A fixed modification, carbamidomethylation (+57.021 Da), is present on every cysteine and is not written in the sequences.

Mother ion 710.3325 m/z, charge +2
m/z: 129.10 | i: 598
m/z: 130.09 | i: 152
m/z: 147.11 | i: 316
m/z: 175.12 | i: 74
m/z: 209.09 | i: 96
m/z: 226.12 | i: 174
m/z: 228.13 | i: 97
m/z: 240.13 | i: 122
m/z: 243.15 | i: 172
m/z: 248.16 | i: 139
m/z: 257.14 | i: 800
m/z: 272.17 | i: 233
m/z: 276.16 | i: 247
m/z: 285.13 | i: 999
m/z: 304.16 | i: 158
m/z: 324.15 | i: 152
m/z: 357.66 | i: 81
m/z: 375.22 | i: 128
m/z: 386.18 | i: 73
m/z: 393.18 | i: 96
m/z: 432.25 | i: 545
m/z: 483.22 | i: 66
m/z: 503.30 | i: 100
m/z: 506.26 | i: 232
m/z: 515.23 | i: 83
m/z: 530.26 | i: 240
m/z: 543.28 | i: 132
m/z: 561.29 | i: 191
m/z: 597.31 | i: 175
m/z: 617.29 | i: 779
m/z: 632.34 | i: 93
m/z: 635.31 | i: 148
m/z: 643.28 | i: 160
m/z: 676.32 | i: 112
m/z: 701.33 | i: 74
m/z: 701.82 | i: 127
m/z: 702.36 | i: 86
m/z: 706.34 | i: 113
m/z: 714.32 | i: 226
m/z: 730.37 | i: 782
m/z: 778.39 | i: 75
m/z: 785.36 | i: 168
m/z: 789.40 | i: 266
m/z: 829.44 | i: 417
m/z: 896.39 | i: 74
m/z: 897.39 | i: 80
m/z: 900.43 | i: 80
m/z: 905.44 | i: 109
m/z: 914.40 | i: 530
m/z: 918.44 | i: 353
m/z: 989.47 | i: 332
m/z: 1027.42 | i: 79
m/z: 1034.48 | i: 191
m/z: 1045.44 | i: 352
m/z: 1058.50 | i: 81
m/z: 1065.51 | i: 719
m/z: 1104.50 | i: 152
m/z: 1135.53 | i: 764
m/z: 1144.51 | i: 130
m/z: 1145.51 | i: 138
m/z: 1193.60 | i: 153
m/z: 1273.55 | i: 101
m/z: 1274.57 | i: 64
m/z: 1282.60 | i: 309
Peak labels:
  129.10 y1-H2O
  130.09 y1-NH3
  147.11 y1
  257.14 a2
  276.16 y2
  285.13 b2
  357.66 b6 2+
  375.22 y3
  386.18 b3
  393.18 b7 2+
  506.26 y4
  515.23 b4
  617.29 y5-H2O
  635.31 y5
  643.28 b5
  701.33 precursor-H2O 2+
  701.82 precursor-NH3 2+
  706.34 y6
  714.32 b6
  785.36 b7
  896.39 b8-H2O
  897.39 b8-H2O 13C
  905.44 y8
  914.40 b8
  1034.48 y9
  1045.44 b9
  1135.53 y10
  1144.51 b10
  1145.51 b10 13C
  1273.55 b11
  1282.60 y11
Match: HFTEQAAEMVEK (almost certain)
Modified residues: none | Theoretical neutral mass: 1418.6500 Da | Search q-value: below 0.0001 | Protein: Aspartokinase (Fjoh_0535, A5FMJ7) | Residues: 386-397 | Taxon: Flavobacterium johnsoniae | Precursor neutral mass: 1418.650 Da | Stretches of unproven order: none
Probable co-eluting peptide: INKFELDEPSTK (2+), giving b2 228.13, y2 248.16, y4 432.25, b4 503.30, y5 561.29, b5 632.34, y6 676.32, y7 789.40, y8 918.44, y9 1065.51, y10 1193.60

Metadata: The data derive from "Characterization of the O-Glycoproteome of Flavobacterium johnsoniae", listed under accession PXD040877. Organism of origin: Flavobacterium johnsoniae UW101. Experimental condition: strain: UW101; extract: SDS-PAGE gel bands, trypsin digest. Digestion enzyme: trypsin. The instrument used was Orbitrap Fusion Lumos.